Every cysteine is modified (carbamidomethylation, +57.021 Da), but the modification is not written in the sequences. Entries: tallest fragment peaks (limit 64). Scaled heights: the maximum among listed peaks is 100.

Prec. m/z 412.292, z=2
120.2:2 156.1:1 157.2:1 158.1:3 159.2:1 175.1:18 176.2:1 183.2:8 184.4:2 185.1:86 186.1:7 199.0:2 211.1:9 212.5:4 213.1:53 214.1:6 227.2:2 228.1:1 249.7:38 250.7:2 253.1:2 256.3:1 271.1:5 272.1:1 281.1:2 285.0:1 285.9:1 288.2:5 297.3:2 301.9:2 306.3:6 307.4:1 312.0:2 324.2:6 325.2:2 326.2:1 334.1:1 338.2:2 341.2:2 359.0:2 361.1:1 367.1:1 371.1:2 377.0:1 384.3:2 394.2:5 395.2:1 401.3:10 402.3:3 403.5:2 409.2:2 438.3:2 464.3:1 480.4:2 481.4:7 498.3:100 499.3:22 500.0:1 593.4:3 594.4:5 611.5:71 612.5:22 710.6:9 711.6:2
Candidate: LVLPLLR, highly likely, 95%; or LVLPLIR, less likely, 5%
The sequence fits with Ile and with Leu.
Modifications: none
Elemental formula: C40H74N10O8
Calculated monoisotopic mass: 822.5691 Da
Matched intensity: 82%
Bonds covered: 6 of 6
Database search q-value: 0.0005
Precursor neutral mass: 822.569 Da
Order taken from the database: none
Assigned peaks, assuming the first: 158.1 y1-NH3+ | 175.1 y1+ | 185.1 a2+ | 213.1 b2+ | 249.7 y4++ | 271.1 y2-NH3+ | 288.2 y2+ | 306.3 y5++ | 401.3 y3+ | 402.3 y3+ 13C | 481.4 y4-NH3+ | 498.3 y4+ | 499.3 y4+ 13C | 593.4 y5-H2O+ | 594.4 y5-NH3+ | 611.5 y5+ | 612.5 y5+ 13C | 710.6 y6+ | 711.6 y6+ 13C

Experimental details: Taxonomy: Methylorubrum extorquens PA1. Sample details: strain: PA1; material: bacterial cells. Protease for the digest: trypsin. MS/MS on Orbitrap Fusion, fragmentation by HCD. The fragment scans are low resolution (about ±0.5 m/z).